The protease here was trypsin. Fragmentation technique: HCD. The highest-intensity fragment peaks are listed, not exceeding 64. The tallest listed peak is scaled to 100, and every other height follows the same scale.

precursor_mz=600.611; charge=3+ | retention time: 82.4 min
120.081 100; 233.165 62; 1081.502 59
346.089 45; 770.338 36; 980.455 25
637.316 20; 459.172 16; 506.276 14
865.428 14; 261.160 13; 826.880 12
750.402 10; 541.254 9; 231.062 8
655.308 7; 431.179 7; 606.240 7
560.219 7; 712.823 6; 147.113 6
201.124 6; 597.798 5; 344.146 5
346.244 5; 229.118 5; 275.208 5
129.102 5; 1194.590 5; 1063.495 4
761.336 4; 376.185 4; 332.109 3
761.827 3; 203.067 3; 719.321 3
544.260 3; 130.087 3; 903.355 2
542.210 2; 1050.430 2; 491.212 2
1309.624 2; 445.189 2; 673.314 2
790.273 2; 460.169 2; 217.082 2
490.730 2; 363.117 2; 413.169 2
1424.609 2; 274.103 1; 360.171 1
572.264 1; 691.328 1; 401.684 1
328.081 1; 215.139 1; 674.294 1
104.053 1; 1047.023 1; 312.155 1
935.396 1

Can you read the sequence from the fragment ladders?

The precursor ion (m/z 600.611, charge 3+) has a neutral mass of 1798.811 Da.

The y-ion series, read from the C-terminus, with a start of 19.018 (water plus a proton):
y1 147.113: +128.095 = K
y2 275.208: +128.095 = K
y3 346.244: +71.036 = A
y4 506.276: +160.032 = C(+57.02)
y5 637.316: +131.040 = M
y6 750.402: +113.086 = L/I
y7 865.428: +115.026 = D
y8 980.455: +115.027 = D
y9 1081.502: +101.047 = T
y10 1194.590: +113.088 = L/I
y11 1309.624: +115.034 = D
Difference between MH+ and the last y ion: 490.19 = a gap (residues unknown)

From the N-terminus, the b series, with one proton (1.007) as its origin:
b2 261.160: +260.153 = perhaps F + L/I (order unknown)
b3 376.185: +115.025 = D
b4 491.212: +115.027 = D
b5 606.240: +115.028 = D
b6 719.321: +113.081 = L/I
b8 935.396: +216.075 = perhaps D + T, or E + S (order unknown)
b9 1050.430: +115.034 = D

Putting the steps together: [gap 260.153]DDDLTDDLMC(cam)AKK. This is not a full sequence. Any L could be I.

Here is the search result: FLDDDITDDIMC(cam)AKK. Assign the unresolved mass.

260.153: FL, 260.152 by calculation
Peptide mass: 1798.812 Da (calculated).

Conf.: 0.99
Explained peaks: 120.081 is imm. F, 233.165 is a2, 1081.502 is y9, 346.089 is int(DDD), 770.338 is y13++, 980.455 is y8, 637.316 is y5, 459.172 is int(LDDD), 506.276 is y4, 865.428 is y7, 261.160 is b2, 826.880 is y14++, 750.402 is y6, 541.254 is y9++, 231.062 is int(DD), 655.308 is y11++, 606.240 is b5, 712.823 is y12++, 147.113 is y1, 201.124 is int(LD-CO), 597.798 is y10++, 344.146 is int(LDD), 346.244 is y3, 229.118 is int(LD), 275.208 is y2, 129.102 is y1-H2O, 1194.590 is y10, 1063.495 is y9-H2O, 761.336 is y13-H2O++, 376.185 is b3, 332.109 is int(TDD), 761.827 is y13-NH3++, 203.067 is int(DD-CO), 719.321 is b6, 130.087 is y1-NH3, 1050.430 is b9, 491.212 is b4, 1309.624 is y11, 217.082 is int(TD), 490.730 is y8++, 363.117 is int(MC(cam)A), 360.171 is int(C(cam)AK), 691.328 is a6, 215.139 is int(IT), 104.053 is imm. M, 935.396 is b8